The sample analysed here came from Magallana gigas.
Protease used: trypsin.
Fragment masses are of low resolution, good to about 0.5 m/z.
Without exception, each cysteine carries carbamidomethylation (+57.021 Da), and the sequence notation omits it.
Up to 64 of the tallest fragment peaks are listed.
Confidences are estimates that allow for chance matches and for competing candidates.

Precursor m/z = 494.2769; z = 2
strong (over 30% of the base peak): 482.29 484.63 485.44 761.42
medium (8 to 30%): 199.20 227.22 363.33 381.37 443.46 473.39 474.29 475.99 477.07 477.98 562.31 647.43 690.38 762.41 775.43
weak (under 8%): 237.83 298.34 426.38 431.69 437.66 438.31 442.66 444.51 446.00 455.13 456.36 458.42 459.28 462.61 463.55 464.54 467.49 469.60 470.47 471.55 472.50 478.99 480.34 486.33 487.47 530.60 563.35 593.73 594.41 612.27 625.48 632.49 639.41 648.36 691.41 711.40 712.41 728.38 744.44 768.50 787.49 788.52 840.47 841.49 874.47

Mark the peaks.
y3 +SEK 363.33; y5 +AQ 562.31; y6 +Q 690.38; y7 +A 761.42; y7 2+ 381.37; y8 +L 874.47; b2 +LL 227.22; b3 +A 298.34; b4 +Q 426.38; b6 +AQ 625.48; b8 +SE 841.49; y4-NH3 474.29; y7-NH3 744.44; b5-NH3 480.34; a2 199.20; precursor-H2O 2+ 485.44; y5 isotope 563.35; y6 isotope 691.41; y7 isotope 762.41

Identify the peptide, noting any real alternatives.
1. LLAQAQSEK: firm

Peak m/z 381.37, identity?
The m/z 381.37 peak is y7 2+, meaning the last 7 residues (AQAQSEK), charge 2+.

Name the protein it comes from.
Pleckstrin-like protein domain family B member 2 (CGI_10018855, K1R2K9), residues 393 to 401.

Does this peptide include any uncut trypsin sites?
Missed cleavages: none.